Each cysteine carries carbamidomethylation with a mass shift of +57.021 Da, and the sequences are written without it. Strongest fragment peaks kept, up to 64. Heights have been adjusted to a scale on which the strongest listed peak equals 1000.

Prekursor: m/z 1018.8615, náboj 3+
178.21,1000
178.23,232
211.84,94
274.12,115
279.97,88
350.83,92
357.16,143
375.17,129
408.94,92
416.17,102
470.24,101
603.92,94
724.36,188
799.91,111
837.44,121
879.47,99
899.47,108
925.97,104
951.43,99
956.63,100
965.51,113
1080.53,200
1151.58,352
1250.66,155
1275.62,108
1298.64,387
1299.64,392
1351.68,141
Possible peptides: {"CLTLGSLGHK(gg)VYSLLFADQLSYEVAR": "good, 90%"}
Mods: a diglycine remnant of ubiquitin on K10; Chemical formula: C137H216N36O41S; Calculated monoisotopic mass: 3053.5644 Da; Mass error: -0.6 ppm; Matched intensity: 44%; Cleavages seen: 9 of 25; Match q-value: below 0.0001; From protein: E3 ubiquitin-protein ligase RNF213 (RNF213, Q63HN8); Location: 1881-1906; Residues the ladder does not order: C1-L2, L4-H9, K10-L15, S21-R26
Fragment annotation:
y11 M+1	1299.64
y11	1298.64
y10	1151.58
y9	1080.53
y6	724.36
b3-H2O	357.16
b3	375.17
y7	837.44
b2	274.12
y8	965.51
b9(2+)	470.24

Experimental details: The specimen is from Homo sapiens. The sample: strain: HEK293T; material: cells; genotype: mysterin RING finger mutant (H4014N) overexpression; extract: K-ε-GG ubiquitin remnant peptide enrichment. Proteins were subjected to digestion with trypsin. Tandem mass spectra were obtained on Orbitrap Fusion Lumos by means of HCD fragmentation.